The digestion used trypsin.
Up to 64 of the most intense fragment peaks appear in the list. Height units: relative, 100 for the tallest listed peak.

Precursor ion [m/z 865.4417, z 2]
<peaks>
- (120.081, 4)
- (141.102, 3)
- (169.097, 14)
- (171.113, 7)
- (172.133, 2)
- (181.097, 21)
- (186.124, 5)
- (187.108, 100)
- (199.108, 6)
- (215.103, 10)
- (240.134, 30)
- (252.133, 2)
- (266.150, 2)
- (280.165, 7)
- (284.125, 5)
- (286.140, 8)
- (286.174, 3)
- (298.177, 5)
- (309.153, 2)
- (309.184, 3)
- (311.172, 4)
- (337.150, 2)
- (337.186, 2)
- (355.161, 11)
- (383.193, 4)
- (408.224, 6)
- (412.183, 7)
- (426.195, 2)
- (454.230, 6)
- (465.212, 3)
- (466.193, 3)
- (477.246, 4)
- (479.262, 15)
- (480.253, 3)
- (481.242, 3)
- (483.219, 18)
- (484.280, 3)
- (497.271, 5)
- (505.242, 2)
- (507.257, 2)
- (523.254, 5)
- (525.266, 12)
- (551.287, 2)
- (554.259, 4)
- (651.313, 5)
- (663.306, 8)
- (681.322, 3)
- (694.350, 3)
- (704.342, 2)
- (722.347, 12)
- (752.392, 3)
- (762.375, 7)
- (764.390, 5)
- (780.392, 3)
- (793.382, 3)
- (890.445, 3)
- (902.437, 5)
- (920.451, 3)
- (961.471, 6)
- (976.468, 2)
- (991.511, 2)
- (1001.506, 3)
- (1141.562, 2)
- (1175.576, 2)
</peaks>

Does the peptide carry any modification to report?
Negative.

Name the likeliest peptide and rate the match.
1. DVAPAAPAAPADQAPTVPA (almost certain)

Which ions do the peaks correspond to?
187.108 is y2; 240.134 is int. APA; 483.219 is int. PADQA; 479.262 is int. PAAPAA; 169.097 is y2-18; 525.266 is b6; 355.161 is int. APAD; 215.103 is b2; 286.140 is b3; 412.183 is int. PADQ; 280.165 is int. PTV-18; 408.224 is int. PAAPA; 454.230 is b5; 523.254 is int. PAAPAD; 764.390 is b9; 497.271 is a6; 298.177 is int. PTV; 284.125 is int. PAD; 383.193 is b4; 311.172 is int. APAA; 780.392 is y8-18; 484.280 is y5; 286.174 is y3; 337.186 is int. PAAP; 1175.576 is b13; 507.257 is b6-18

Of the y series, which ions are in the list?
y2, y3 and y5.

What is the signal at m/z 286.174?
m/z 286.174 is identified as y3, representing the last 3 residues (VPA), charge 1+.

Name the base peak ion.
The ion at m/z 187.108 is y2, corresponding to the last 2 residues (PA), charge 1+.

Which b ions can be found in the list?
b2, b3, b4, b5, b6, b9 and b13.